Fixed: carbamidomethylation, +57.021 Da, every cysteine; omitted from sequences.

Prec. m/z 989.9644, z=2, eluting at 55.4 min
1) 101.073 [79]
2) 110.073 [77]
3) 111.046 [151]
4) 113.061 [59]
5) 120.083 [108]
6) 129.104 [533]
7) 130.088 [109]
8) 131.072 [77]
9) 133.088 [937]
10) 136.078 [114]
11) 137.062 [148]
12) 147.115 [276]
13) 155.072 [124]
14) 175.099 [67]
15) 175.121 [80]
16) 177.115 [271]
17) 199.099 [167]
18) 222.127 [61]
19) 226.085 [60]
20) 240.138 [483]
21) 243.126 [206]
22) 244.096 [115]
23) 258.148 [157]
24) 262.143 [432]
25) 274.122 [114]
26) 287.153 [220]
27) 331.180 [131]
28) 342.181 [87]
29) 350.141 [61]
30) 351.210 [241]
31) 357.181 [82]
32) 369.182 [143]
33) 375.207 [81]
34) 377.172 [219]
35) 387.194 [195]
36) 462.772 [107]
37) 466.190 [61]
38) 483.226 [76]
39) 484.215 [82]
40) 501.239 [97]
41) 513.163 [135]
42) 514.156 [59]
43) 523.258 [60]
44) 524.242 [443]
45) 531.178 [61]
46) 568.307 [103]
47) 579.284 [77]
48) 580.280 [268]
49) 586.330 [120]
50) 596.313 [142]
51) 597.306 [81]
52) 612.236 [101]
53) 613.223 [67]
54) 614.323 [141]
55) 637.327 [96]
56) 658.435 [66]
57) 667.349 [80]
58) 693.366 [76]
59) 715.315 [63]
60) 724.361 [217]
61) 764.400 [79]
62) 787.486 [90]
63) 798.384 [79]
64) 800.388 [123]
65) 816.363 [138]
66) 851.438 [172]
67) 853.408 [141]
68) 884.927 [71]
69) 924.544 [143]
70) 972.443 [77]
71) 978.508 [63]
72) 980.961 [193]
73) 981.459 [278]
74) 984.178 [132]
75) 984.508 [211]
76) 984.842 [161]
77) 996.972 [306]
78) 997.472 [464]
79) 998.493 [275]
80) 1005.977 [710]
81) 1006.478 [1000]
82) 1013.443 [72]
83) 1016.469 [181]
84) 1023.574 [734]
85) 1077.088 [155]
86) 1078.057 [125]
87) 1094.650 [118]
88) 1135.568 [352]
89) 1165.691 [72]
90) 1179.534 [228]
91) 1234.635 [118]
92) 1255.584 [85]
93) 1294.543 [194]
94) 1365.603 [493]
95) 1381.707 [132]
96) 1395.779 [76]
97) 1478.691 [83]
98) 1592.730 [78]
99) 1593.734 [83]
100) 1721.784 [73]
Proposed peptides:
* EKENIADYYESIFDDK - confident
Modifications: none
Theoretical neutral mass: 1977.8844 Da
Bonds covered: 13 of 15
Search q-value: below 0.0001
Protein match: Insulinase family protein (CKN69_12495, A0A5F0MDD5)
Protein positions: 133-148
Measured neutral mass: 1977.914 Da
Explained peaks: 120.08: imm F; 129.10: y(1)-H2O; 130.09: y(1)-NH3; 136.08: imm Y; 147.12: y(1); 240.14: b(2)-H2O; 258.15: b(2); 262.14: y(2); 357.18: internal-ENI; 369.18: b(3)-H2O; 377.17: y(3); 387.19: b(3); 483.23: b(4)-H2O; 484.22: b(4)-NH3; 501.24: b(4); 524.24: y(4); 586.33: a(5); 596.31: b(5)-H2O; 614.32: b(5); 637.33: y(5); 667.35: b(6)-H2O; 724.36: y(6); 800.39: b(7); 853.41: y(7); 980.96: prec-H2O++; 981.46: prec-NH3++; 1016.47: y(8); 1179.53: y(9); 1365.60: y(11); 1478.69: y(12); 1592.73: y(13); 1593.73: y(13) isotope; 1721.78: y(14)
Probably mixed in: EGYIDHTPYQGAQLTEAGLHEASILVR/3 at m/z 990.18, with 175.12: y(1); 350.14: b(3); 658.44: y(6); 715.32: b(6); 816.36: b(7); 924.54: y(8); 1094.65: y(10); 1165.69: y(11); 1395.78: y(13)

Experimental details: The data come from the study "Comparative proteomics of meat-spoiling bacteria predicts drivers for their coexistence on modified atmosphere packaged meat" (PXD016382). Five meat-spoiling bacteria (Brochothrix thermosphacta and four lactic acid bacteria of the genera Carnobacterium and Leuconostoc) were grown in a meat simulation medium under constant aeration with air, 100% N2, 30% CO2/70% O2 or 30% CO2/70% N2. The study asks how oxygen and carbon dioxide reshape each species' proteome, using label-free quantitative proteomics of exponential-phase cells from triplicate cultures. Conditions of this sample: material: bacterial cells; medium: meat simulation medium; time: exponential growth phase. The proteins underwent trypsin digestion. The mass spectrometer used was Q Exactive HF-X, with HCD as the fragmentation method.